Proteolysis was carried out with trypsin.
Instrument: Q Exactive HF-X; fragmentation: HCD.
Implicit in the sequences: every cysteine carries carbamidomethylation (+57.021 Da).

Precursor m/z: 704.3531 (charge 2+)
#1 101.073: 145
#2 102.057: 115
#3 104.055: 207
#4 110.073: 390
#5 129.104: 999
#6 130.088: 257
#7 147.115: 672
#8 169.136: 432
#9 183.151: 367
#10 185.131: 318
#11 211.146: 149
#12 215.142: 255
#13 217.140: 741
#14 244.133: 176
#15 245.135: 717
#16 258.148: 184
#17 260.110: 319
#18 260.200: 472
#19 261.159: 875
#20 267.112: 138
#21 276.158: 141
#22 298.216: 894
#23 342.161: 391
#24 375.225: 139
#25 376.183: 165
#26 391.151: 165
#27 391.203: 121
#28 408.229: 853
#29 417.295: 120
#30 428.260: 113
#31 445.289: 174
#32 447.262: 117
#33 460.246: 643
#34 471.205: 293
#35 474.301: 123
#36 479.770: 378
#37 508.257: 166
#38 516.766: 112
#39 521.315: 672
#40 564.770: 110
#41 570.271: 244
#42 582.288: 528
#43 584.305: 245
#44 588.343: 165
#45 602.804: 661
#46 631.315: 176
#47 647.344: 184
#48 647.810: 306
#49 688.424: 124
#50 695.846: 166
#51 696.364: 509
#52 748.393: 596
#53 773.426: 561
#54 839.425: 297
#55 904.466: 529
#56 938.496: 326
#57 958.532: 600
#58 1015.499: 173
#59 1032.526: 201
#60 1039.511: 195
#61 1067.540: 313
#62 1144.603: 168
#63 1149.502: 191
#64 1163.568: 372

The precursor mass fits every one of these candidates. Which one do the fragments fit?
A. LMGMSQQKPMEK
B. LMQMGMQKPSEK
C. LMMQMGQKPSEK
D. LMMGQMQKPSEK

C
A count of matched b and y ions gives 6 for A, 9 for B, 12 for C and 10 for D.

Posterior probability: 99%
Identified fragments: 101.073 is immonium Q, 102.057 is immonium E, 104.055 is immonium M, 129.104 is y1-18, 130.088 is y1-17, 147.115 is y1, 217.140 is a2, 245.135 is b2, 258.148 is y2-18, 276.158 is y2, 391.151 is MMQ internal, 460.246 is y4, 508.257 is y9-17^2, 516.766 is y9^2, 582.288 is y10^2, 588.343 is y5, 647.810 is y11^2, 773.426 is y7, 904.466 is y8, 1015.499 is y9-17, 1032.526 is y9, 1163.568 is y10